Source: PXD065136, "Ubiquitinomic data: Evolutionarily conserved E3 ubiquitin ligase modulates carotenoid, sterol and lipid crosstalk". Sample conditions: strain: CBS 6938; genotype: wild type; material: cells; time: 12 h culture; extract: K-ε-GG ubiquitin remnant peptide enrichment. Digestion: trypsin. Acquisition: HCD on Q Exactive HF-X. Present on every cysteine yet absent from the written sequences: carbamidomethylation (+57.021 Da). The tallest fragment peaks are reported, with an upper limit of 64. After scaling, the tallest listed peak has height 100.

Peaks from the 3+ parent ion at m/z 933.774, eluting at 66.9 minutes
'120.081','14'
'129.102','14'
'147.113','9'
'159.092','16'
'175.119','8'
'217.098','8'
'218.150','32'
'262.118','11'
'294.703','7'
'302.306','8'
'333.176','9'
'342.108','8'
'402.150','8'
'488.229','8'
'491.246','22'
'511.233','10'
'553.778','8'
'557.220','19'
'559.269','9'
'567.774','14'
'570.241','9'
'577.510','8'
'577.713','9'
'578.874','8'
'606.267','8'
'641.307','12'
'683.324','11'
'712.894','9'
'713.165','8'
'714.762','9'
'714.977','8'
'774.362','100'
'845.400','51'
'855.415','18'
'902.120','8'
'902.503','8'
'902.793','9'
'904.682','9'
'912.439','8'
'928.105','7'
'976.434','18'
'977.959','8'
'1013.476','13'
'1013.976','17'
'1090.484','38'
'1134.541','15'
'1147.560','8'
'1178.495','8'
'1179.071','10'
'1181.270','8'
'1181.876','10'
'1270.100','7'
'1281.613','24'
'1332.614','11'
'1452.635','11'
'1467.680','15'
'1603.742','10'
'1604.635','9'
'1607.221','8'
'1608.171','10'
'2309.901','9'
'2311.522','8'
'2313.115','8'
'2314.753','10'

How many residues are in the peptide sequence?
Its length is 25 residues.

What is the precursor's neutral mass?
Multiplying (m/z − 1.00728) by 3 gives a neutral mass of 2798.300 Da.

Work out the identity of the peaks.
147.11 = y1; 218.15 = y2; 333.18 = y3; 491.25 = y5; 606.27 = y6; 774.36 = y8; 845.40 = y9; 976.43 = y10; 1090.48 = y11; 1332.61 = y12; 262.12 = b2; 570.24 = b6; 683.32 = b7; 511.23 = b10 2+; 1134.54 = b11; 567.77 = b11 2+; 1281.61 = b12; 641.31 = b12 2+; 1467.68 = b13; 855.42 = b14 2+; 912.44 = b15 2+; 977.96 = b16 2+; 1013.48 = b17 2+; 129.10 = y1-H2O; 928.11 = prec-NH3 3+; 488.23 = int K(gg)NM; 557.22 = int PADSAD; 559.27 = int K(gg)NMA; 120.08 = imm. F; 159.09 = imm. W; 1013.98 = b17 2+ M+1

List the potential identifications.
FNGGGHINHSLFWK(gg)NMAPADSADAK (0.99)